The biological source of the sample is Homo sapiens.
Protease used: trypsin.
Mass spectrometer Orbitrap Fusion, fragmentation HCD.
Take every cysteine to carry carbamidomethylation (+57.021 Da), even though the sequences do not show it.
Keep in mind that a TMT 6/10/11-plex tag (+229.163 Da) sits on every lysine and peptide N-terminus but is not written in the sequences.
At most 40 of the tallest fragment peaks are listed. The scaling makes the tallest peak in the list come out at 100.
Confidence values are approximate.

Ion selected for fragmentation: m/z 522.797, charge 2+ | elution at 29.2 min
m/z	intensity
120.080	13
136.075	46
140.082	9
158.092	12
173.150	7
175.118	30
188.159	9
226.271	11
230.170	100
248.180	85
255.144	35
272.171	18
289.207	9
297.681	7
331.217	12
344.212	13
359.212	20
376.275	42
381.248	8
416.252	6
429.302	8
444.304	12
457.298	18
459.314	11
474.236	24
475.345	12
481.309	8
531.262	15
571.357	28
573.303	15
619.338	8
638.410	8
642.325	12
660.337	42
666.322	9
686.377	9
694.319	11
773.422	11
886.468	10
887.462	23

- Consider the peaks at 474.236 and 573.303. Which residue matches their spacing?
  The gap comes to 99.067. The residue that fits is valine (V), residue mass 99.068.

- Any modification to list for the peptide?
  Negative.

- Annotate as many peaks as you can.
  175.118: y1, 272.171: y2, 571.357: y5, 686.377: y6, 359.212: b1, 474.236: b2, 573.303: b3, 660.337: b4, 773.422: b5, 158.092: y1-NH3, 255.144: y2-NH3, 642.325: b4-H2O, 331.217: a1, 230.170: intact tag

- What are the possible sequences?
  EDVSIPR
Chance of being right: 99%
Other contenders: none in contention

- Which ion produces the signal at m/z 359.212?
  The ion at m/z 359.212 is b1, corresponding to the first residue (E), charge 1+.

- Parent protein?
  Myomegalin (PDE4DIP, Q5VU43), residues 733 to 739.

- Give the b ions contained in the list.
  b1, b2, b3, b4 and b5.